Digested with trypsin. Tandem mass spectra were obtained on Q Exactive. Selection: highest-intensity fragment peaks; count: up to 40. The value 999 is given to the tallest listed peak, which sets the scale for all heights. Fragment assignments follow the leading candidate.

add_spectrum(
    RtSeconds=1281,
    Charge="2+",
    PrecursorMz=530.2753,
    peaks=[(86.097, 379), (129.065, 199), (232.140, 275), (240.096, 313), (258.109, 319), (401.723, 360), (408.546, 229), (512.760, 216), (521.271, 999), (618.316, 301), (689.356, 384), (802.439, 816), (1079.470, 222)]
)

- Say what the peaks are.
  232.140	y2
618.316	y5
689.356	y6
802.439	y7
401.723	y7++
258.109	b2
240.096	b2-H2O
521.271	parent-H2O++
86.097	imm L/I

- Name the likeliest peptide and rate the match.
  EQLAEKEGR (prob. 99%)